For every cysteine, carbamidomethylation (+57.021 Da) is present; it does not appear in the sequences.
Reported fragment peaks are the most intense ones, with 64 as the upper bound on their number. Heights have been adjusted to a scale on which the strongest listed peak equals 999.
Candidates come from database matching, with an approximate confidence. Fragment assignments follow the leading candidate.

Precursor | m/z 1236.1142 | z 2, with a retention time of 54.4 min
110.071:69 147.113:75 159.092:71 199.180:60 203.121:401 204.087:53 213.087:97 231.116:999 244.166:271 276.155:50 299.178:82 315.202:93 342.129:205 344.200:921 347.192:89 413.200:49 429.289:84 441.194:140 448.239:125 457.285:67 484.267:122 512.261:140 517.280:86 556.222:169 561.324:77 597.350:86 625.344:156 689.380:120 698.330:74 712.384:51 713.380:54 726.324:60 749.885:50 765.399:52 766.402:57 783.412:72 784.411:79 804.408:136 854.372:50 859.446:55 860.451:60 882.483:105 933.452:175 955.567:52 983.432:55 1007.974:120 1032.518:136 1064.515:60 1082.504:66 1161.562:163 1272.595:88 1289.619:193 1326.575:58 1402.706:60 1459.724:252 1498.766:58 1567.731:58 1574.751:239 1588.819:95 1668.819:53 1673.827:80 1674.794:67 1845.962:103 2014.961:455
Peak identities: 147.113 y1 +K, 276.155 y2 +E, 347.192 y3 +A, 448.239 y4 +T, 561.324 y5 +L, 689.380 y6 +Q, 804.408 y7 +D, 933.452 y8 +E, 1032.518 y9 +V, 1161.562 y10 +E, 1289.619 y11 +Q, 1402.706 y12 +L, 1459.724 y13 +G, 1574.751 y14 +D, 1673.827 y15 +V, 1007.974 y18++ +PDE, 1064.515 y19++ +L, 231.116 b2 +MV, 344.200 b3 +L, 457.285 b4 +L, 1272.595 y11-NH3, 203.121 a2, 429.289 a4, 213.087 int PD, 342.129 int PDE, 441.194 int PDEV, 556.222 int PDEVD
Sequences that fit:
  MVLLPDEVDGLQEVEDQLTAEK, 99%
Modified residues: none
Elemental formula: C106H175N25O40S
Calculated mass: 2470.2149 Da
Matched intensity: 62%
Cleavages seen: 18 of 21
Measured neutral mass: 2470.214 Da
Specificity: one end was not made by the enzyme

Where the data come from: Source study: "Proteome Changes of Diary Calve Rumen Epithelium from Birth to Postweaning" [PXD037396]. Species of origin: Bos taurus. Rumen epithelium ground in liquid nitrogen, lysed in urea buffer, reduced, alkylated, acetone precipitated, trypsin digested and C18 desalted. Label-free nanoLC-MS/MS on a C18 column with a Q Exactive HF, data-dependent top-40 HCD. Experimental condition: strain: Holstein; material: rumen epithelium. Proteins were proteolysed with trypsin. Precursors were fragmented using HCD; instrument: Q Exactive HF.